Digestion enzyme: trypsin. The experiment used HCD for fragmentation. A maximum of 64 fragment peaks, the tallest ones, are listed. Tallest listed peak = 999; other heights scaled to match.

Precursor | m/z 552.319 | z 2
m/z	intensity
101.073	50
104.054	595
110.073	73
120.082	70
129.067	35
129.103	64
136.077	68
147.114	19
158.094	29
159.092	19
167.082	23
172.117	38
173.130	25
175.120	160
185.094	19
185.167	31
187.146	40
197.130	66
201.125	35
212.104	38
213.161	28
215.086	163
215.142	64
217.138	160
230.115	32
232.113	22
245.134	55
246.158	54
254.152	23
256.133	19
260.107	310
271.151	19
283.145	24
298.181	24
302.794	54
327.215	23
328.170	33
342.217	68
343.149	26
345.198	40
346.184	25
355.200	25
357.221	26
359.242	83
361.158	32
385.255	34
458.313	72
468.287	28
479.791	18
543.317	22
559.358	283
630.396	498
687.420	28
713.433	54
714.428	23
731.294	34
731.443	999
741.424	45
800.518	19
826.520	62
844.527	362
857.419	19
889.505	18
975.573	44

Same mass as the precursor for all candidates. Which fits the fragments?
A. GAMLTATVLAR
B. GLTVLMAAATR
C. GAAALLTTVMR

It is A, GAMLTATVLAR. Matches (b and y ions) = 11 for A, 1 for B and 3 for C.

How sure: 99%
Marked peaks: 101.073 (a2+) | 104.054 (M immonium) | 129.067 (b2+) | 158.094 (y1-NH3+) | 173.130 (internal-TV-CO) | 175.120 (y1+) | 185.167 (internal-VL-CO) | 187.146 (internal-LT-CO) | 197.130 (internal-LT-H2O) | 201.125 (internal-TV) | 213.161 (internal-VL) | 215.142 (internal-LT) | 217.138 (internal-ML-CO) | 232.113 (a3+) | 245.134 (internal-ML) | 246.158 (y2+) | 260.107 (b3+) | 328.170 (internal-MLT-H2O) | 342.217 (y3-NH3+) | 346.184 (internal-MLT) | 357.221 (y7-H2O++) | 359.242 (y3+) | 458.313 (y4+) | 543.317 (precursor-H2O++) | 559.358 (y5+) | 630.396 (y6+) | 713.433 (y7-H2O+) | 714.428 (y7-NH3+) | 731.443 (y7+) | 826.520 (y8-H2O+) | 844.527 (y8+) | 975.573 (y9+)